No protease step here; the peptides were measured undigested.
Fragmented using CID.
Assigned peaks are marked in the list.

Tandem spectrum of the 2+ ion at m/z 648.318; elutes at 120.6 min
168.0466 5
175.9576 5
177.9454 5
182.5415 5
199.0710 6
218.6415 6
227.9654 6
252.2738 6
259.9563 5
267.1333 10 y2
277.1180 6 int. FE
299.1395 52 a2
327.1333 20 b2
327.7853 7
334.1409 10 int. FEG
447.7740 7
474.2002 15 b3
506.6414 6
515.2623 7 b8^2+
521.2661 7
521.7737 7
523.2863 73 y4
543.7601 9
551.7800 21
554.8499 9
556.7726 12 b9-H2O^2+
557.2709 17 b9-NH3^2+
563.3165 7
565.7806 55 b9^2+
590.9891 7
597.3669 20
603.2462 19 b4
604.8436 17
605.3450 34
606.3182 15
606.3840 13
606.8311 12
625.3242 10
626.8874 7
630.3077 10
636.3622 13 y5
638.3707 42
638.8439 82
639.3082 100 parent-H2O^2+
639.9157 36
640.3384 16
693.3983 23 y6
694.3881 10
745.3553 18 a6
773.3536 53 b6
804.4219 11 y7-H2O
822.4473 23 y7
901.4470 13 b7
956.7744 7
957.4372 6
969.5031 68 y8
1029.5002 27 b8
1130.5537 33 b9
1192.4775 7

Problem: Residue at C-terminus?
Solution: Phenylalanine [F].

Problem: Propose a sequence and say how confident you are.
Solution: YYFEGIKQTF
Match confidence: near certain
Competing matches: nothing close

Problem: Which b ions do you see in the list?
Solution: b2, b3, b4, b6, b7, b8 and b9.

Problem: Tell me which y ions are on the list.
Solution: y2, y4, y5, y6, y7 and y8.

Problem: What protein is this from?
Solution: Activator of 90 kDa heat shock protein ATPase homolog 1 (AHSA1, O95433), residues 322 to 331.

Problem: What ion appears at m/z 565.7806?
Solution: m/z 565.7806 is identified as b9^2+, representing the first 9 residues (YYFEGIKQT), charge 2+.